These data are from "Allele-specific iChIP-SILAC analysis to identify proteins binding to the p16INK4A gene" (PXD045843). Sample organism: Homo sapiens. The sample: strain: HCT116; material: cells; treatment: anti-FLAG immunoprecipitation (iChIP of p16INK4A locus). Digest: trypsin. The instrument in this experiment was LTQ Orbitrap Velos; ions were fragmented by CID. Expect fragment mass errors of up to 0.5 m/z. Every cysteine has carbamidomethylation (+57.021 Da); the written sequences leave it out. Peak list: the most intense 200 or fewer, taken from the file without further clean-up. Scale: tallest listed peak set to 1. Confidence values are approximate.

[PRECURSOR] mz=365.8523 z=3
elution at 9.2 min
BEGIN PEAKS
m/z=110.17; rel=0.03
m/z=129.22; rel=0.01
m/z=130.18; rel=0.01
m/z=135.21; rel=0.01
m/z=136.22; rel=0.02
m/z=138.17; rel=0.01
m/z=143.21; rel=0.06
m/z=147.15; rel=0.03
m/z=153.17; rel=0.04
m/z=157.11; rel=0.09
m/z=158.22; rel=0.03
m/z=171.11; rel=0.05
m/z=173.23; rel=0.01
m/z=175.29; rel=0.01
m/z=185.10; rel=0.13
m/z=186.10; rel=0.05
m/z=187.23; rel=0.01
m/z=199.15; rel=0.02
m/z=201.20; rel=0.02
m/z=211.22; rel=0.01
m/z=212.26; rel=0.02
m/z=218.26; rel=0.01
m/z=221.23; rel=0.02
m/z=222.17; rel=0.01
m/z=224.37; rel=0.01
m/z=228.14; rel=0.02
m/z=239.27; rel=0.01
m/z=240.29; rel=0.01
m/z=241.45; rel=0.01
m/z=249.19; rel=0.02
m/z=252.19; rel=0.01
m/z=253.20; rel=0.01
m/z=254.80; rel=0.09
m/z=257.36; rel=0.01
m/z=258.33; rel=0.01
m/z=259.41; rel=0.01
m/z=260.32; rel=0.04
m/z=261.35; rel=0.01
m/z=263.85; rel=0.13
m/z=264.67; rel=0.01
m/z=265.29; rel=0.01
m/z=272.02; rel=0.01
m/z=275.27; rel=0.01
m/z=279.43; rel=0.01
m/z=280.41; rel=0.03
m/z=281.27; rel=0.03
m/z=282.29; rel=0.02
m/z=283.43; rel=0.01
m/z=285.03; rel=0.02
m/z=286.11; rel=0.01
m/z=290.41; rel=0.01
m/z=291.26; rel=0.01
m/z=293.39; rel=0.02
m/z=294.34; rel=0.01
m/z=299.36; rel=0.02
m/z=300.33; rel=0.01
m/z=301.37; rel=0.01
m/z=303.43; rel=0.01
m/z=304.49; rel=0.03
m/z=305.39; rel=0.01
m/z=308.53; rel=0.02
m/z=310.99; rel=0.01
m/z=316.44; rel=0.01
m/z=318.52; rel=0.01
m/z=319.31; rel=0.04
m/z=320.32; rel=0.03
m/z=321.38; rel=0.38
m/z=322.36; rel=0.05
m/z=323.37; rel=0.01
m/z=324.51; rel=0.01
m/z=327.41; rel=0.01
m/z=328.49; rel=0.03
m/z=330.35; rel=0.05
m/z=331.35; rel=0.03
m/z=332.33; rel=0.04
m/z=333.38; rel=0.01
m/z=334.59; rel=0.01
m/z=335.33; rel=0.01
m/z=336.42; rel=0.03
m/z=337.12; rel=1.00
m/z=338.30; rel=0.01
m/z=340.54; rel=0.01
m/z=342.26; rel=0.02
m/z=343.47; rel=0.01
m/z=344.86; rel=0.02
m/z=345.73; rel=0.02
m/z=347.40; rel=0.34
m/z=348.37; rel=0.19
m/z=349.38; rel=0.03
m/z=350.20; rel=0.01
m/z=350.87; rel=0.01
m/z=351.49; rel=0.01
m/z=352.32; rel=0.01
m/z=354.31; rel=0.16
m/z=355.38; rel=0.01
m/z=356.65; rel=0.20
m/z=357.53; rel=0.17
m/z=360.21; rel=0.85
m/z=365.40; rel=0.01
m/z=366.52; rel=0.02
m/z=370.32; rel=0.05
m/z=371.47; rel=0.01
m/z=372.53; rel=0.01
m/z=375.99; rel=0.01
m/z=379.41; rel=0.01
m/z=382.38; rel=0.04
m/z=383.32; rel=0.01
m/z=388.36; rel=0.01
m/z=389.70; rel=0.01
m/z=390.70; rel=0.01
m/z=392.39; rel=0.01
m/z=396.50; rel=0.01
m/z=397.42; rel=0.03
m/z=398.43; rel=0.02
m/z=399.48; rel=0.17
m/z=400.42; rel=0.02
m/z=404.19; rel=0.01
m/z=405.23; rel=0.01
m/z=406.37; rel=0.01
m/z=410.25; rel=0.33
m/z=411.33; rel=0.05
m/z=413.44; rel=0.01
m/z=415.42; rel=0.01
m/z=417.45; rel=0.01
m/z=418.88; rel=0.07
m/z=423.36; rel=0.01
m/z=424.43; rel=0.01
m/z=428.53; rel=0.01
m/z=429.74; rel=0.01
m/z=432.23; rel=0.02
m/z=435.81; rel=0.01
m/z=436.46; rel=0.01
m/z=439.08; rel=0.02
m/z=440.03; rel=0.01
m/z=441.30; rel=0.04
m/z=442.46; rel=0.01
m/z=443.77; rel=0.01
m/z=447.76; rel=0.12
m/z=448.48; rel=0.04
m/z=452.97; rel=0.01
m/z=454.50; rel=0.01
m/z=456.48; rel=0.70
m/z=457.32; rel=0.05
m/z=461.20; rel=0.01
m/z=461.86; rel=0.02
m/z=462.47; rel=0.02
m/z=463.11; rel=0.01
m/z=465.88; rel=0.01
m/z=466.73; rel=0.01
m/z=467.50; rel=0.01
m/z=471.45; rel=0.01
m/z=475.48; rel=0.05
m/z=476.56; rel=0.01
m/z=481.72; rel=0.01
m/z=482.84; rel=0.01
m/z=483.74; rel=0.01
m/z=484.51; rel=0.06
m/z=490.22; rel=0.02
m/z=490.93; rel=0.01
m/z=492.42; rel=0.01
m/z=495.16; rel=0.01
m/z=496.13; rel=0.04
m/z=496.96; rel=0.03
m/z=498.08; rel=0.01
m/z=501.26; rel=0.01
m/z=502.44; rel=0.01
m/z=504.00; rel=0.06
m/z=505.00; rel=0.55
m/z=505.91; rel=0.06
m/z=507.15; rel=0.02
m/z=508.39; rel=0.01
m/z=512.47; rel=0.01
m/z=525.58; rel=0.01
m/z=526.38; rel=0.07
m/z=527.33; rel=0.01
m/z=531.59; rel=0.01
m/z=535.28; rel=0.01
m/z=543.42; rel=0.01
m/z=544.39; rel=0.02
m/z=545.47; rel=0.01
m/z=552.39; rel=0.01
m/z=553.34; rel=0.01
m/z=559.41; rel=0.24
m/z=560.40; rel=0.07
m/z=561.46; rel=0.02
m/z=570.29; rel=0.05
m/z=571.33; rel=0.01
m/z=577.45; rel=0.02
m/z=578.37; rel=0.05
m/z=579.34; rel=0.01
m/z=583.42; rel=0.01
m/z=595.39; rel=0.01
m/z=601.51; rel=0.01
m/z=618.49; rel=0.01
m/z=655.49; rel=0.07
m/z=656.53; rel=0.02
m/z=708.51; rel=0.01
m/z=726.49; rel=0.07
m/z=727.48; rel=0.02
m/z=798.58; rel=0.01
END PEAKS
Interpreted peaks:
y1 185.10
y2++ 157.11
y3 441.30
y4 570.29
b4 526.38
b4++ 263.85
b5 655.49
b7++ 456.48
b3-NH3 410.25
b4-H2O++ 254.80
a3 or y6++ 399.48
p-H2O+++ 360.21
b3-NH3 isotope 411.33
y3 isotope 442.46
b4 isotope 527.33
y4 isotope 571.33
b5 isotope 656.53
Rank 1: MR[Label:13C(6)15N(4)]EVEQQR[Label:13C(6)15N(4)]
Chance of being right: 55%
Competing matches: anything else (45%)
Neutral mass: 1094.535 Da